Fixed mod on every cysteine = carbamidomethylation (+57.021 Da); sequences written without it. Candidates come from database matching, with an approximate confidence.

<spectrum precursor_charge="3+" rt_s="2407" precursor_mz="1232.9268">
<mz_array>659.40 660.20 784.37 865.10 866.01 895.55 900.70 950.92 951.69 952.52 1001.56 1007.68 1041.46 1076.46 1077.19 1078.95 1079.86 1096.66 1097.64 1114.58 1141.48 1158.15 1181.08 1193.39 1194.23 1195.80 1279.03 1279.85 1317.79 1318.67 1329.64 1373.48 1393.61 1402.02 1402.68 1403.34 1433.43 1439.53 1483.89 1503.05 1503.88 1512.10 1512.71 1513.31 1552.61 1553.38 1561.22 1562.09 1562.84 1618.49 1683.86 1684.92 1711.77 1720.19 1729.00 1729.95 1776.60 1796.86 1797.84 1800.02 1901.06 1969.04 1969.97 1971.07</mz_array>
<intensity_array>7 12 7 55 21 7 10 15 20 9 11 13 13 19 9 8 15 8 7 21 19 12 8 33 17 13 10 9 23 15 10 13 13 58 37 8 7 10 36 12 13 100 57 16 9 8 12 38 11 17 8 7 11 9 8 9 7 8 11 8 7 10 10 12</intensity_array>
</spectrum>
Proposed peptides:
  IYGEIVGYGSTGDAYHITAPAQDGEGGARAMQEAIK: 0.90
Modified residues: none
Chemical formula: C160H246N44O55S
Measured neutral mass: 3695.759 Da
Residues whose order the peaks leave open: I1-E4, G7-Y8, G12-D13, A14-Y15, P20-D23, G24-K36
Peaks accounted for: 659.40 is y13++; 865.10 is y17++; 895.55 is b8; 900.70 is y18++; 950.92 is y19++; 1007.68 is y20++; 1041.46 is y31+++; 1076.46 is y21++; 1078.95 is y32+++; 1114.58 is y11-NH3; 1193.39 is y23++; 1279.03 is y25++; 1317.79 is y13; 1318.67 is y13 M+1; 1329.64 is y26++; 1373.48 is y27++; 1402.02 is y28++; 1512.10 is y30++; 1561.22 is y31++; 1683.86 is b16 or b33++; 1711.77 is y17-NH3; 1729.00 is y17; 1729.95 is y17 M+1; 1796.86 is b17; 1800.02 is y18; 1901.06 is y19; 1969.04 is b19; 1969.97 is b19 M+1

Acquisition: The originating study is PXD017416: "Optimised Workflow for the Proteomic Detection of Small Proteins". The biological source of the sample is Bacillus subtilis subsp. subtilis str. 168. Recorded for this sample: strain: 168 trp+; material: cells (intracellular proteins); extract: Lys-C digest; method: LTQ Orbitrap Elite, CID. Which fragmentation method? CID. MS2 resolution: low (0.5 m/z tolerance).